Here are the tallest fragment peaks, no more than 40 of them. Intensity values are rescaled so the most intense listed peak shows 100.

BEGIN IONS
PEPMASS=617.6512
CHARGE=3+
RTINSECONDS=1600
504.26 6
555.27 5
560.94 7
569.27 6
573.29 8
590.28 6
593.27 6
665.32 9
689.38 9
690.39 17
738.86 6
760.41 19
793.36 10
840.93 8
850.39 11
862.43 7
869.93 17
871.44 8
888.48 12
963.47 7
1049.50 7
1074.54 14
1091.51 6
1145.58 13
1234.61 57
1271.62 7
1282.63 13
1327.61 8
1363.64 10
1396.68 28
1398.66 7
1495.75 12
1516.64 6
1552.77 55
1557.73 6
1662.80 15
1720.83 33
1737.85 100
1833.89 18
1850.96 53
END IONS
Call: LGQGVNHAADQAGKEVEK
Est. probability: 0.99
Formula: C77H127N25O28 | Mass error: +1.9 ppm | Protein: Suprabasin (SBSN, Q6UWP8) | Organism: Homo sapiens | Precursor neutral mass: 1849.932 Da | Stretches of unproven order: A9-D10, G13-K14, V16-K18
Peak annotations: y4 504.26, y11^2 573.29, y6 689.38, b15^2 738.86, y7 760.41, y16^2 840.93, y8-17 871.44, y8 888.48, b10 963.47, y10 1074.54, b11 1091.51, y11 1145.58, y12 1282.63, y13 1396.68, y14 1495.75, y15 1552.77, y16-18 1662.80, y17-17 1720.83, y17 1737.85

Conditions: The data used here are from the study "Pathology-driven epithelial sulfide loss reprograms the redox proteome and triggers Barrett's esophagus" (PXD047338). This one is from Homo sapiens. Sample details: material: esophageal biopsy. Proteins were subjected to digestion with trypsin. The mass spectrometer was timsTOF Pro 2.